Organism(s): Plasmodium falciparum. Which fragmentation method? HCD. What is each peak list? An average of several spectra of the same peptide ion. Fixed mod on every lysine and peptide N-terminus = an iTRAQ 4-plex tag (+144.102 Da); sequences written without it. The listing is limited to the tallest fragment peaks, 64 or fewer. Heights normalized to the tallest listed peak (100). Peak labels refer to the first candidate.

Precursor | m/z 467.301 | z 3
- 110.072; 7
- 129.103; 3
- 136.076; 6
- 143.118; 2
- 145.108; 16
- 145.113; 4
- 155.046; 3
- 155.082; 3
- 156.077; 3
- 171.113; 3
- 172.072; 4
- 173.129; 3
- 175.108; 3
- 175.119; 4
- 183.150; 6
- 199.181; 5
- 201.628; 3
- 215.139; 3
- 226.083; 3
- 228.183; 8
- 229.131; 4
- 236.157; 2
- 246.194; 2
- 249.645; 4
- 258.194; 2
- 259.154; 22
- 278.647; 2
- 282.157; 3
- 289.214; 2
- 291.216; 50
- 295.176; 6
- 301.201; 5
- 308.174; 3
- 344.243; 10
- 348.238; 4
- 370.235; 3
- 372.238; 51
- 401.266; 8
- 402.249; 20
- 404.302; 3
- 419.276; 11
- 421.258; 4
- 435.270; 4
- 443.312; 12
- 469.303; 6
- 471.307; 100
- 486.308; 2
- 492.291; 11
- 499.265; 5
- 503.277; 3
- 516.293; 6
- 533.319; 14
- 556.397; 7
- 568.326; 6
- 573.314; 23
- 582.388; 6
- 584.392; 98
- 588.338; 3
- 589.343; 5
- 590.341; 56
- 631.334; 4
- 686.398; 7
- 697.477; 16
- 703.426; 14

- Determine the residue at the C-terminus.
  K, lysine.

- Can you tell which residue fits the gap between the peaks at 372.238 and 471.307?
  The spacing of 99.069 matches valine (V), whose residue mass is 99.068.

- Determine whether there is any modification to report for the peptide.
  Nope.

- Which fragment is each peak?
  471.307	b3
584.392	b4
590.341	y4
372.238	b2
291.216	y1
573.314	y4-17
259.154	b1
402.249	y2-17
697.477	b5
145.108	cleaved tag
533.319	y3
703.426	y5
443.312	a3
419.276	y2
344.243	a2
401.266	y2-18
556.397	a4
686.398	y5-17
516.293	y3-17
172.072	internal-GN
171.113	internal-IG
201.628	y2-17(2+)
143.118	internal-IG-28

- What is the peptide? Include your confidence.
  NIVLIIGNQK
P(correct): 99%

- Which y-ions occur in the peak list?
  y1, y2, y3, y4 and y5.

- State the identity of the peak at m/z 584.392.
  m/z 584.392 represents b4, namely the first 4 residues (NIVL), charge 1+.

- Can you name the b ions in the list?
  b1, b2, b3, b4 and b5.